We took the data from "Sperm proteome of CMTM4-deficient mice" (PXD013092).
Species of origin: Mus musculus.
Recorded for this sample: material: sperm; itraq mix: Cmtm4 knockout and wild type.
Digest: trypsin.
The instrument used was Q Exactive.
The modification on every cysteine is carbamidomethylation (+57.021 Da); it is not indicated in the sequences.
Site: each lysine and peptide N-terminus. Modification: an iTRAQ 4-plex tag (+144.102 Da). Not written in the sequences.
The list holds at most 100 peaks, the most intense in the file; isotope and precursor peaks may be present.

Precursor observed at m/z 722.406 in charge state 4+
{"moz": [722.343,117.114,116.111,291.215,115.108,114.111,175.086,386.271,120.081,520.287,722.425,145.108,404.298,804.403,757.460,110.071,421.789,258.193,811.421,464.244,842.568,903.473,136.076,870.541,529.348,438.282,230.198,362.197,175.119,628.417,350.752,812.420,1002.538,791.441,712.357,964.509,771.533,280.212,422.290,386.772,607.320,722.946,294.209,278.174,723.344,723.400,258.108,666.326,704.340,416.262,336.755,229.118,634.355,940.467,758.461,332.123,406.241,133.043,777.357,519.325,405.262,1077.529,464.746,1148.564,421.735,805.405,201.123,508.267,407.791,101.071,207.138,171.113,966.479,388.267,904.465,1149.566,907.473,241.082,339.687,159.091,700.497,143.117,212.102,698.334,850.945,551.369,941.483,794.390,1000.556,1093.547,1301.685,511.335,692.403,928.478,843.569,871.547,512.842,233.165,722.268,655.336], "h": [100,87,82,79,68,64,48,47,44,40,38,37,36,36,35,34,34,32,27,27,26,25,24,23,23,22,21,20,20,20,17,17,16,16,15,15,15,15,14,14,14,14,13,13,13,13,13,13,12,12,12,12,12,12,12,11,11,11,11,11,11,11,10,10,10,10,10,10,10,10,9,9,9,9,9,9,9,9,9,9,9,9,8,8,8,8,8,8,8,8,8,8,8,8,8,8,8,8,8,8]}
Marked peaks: 291.22 [y1 +K], 508.27 [y3 +GC], 655.34 [y4 +F], 712.36 [y5 +G], 811.42 [y6 +V], 940.47 [y7 +E], 1077.53 [y8 +H], 1148.56 [y9 +A], 850.95 [y15++], 966.48 [y17++ +CA], 294.21 [b3++ +KGL], 700.50 [b4 +I], 350.75 [b4++], 771.53 [b5 +A], 386.27 [b5++], 842.57 [b6 +A], 421.79 [b6++], 110.07 [immonium H], 120.08 [immonium F], 133.04 [immonium C(cam)], 145.11 [tag ion], 114.11 [reporter ion], 115.11 [reporter ion], 116.11 [reporter ion], 117.11 [reporter ion], 386.77 [b5++ isotope], 422.29 [b6++ isotope], 812.42 [y6 isotope], 843.57 [b6 isotope], 1149.57 [y9 isotope]
Match: KGLIAAICAGPTALLAHEVGFGCK
Estimated confidence: 99%
PTMs: only the fixed ones; Elemental formula: C121[13C]9H216N33[15N]3O33S2; Calculated mass: 2885.5985 Da; Organism: Mus musculus; Measured neutral mass: 2885.595 Da